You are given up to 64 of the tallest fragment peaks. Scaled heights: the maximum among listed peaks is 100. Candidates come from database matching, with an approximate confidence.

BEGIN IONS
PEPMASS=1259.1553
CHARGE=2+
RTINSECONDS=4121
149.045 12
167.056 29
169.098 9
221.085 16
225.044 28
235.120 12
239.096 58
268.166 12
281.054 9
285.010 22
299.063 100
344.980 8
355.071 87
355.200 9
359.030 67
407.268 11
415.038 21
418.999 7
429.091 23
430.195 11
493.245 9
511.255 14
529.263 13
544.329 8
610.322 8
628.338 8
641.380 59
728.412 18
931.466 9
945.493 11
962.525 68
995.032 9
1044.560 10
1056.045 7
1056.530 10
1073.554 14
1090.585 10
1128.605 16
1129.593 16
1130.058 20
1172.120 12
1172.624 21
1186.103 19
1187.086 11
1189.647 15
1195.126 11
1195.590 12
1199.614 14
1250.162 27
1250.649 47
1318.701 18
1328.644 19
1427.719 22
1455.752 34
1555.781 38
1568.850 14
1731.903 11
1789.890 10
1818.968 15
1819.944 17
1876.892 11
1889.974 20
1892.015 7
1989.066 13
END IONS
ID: SSSPAVVASYLHEVQPHSPHFLK - 0.99
Precursor error: +5.9 ppm
Share of listed intensity explained: 52%
Source protein: KN motif and ankyrin repeat domain-containing protein 4 (KANK4, Q5T7N3)
Species: Homo sapiens
Residues the ladder does not order: P4-A5, A8-S9, P16-H17, F21-L22
Identified fragments: internal-PA (169.098); internal-PH (235.120); internal-PAV (268.166); internal-SPAV (355.200); y3 (407.268); b5 (430.195); b6-H2O (511.255); b6 (529.263); y4 (544.329); b7-H2O (610.322); b7 (628.338); y5 (641.380); y6 (728.412); b10-H2O (931.466); y16^2+ (945.493); y8 (962.525); y17^2+ (995.032); y18^2+ (1044.560); y9-NH3 (1073.554); y9 (1090.585); y20^2+ (1128.605); y21^2+ (1172.120); y10-NH3 (1172.624); b22^2+ (1186.103); y10 (1189.647); b12 (1199.614); parent-H2O^2+ (1250.162); parent-NH3^2+ (1250.649); y11 (1318.701); b13 (1328.644); b14 (1427.719); y12 (1455.752); b15 (1555.781); y13 (1568.850); y14 (1731.903); b17 (1789.890); y16 (1889.974); y17 (1989.066)

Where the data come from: The material is from Homo sapiens. Cleaved with trypsin. The method of fragmentation was HCD.